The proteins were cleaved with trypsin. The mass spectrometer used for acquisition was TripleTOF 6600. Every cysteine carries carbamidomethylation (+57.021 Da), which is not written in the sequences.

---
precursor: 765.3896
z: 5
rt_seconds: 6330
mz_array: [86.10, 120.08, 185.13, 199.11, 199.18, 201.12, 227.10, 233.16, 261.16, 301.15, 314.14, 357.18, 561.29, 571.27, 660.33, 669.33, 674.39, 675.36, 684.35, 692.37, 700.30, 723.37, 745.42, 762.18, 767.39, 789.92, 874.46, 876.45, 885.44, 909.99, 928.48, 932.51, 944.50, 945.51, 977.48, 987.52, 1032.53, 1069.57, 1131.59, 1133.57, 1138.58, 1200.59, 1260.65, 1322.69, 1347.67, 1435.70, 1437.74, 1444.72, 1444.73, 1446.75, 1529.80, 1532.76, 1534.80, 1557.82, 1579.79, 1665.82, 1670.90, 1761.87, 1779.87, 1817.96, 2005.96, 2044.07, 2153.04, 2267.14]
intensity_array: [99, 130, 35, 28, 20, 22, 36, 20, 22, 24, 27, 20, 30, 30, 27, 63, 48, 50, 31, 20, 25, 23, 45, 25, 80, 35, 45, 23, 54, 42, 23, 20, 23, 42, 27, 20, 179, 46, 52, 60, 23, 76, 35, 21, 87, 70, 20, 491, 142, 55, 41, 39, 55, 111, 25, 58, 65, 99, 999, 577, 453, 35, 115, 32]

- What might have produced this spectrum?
  GGDVELAKDIAMHVAASNPEFLLPSEVSAEAIEREK
Confidence in the match: 99%

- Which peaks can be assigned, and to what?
  1779.87 (b18); 1817.96 (y16); 1444.72 (y13); 2005.96 (b20); 1032.53 (y9); 120.08 (imm F); 2153.04 (b21); 1557.82 (y14); 86.10 (imm L/I); 1761.87 (b18-H2O); 1347.67 (y12); 1200.59 (b12); 1670.90 (y15); 669.33 (b13++); 1133.57 (b22++); 1665.82 (b17); 885.44 (b9); 1131.59 (y10); 674.39 (y5); 1069.57 (b11); 874.46 (y7); 745.42 (y6); 945.51 (y8); 227.10 (int PE); 2044.07 (y18); 789.92 (b16++); 185.13 (int LA); 1260.65 (y11); 561.29 (y4); 571.27 (b6); 660.33 (b13-H2O++); 928.48 (y8-NH3)